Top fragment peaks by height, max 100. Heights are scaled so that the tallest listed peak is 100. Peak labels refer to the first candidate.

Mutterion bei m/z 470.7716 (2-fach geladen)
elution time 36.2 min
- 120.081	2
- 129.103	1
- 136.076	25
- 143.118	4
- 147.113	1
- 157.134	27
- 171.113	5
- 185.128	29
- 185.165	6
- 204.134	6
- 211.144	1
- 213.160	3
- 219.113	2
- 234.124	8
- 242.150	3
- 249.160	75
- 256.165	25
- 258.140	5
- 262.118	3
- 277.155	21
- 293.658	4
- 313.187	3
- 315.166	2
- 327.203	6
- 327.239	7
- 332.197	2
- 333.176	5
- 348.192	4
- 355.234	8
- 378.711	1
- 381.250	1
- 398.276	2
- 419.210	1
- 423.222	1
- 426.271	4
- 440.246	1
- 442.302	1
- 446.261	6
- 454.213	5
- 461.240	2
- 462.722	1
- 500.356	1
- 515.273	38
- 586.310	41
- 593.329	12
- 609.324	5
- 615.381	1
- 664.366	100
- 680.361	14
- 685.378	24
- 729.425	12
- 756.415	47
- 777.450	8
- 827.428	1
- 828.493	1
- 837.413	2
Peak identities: 515.273 [y4] | 258.140 [y4^2+] | 586.310 [y5] | 293.658 [y5^2+] | 685.378 [y6] | 756.415 [y7] | 378.711 [y7^2+] | 185.128 [b2] | 256.165 [b3] | 355.234 [b4] | 426.271 [b5] | 157.134 [a2] | 327.239 [a4] | 398.276 [a5] | 143.118 [internal AV-CO] | 171.113 [internal AV] | 242.150 [internal AVA]
Likeliest peptide: ALAVAPWGR
Chance of being right: 0.95
Other possibilities: none in contention
Mods: none; Bond coverage: 4 of 8; Precursor neutral mass: 939.529 Da; Order not shown by the fragments: A1-L2, P6-R9

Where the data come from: The spectra were recorded with HCD fragmentation. No biological sample was used; the peptides were synthesised.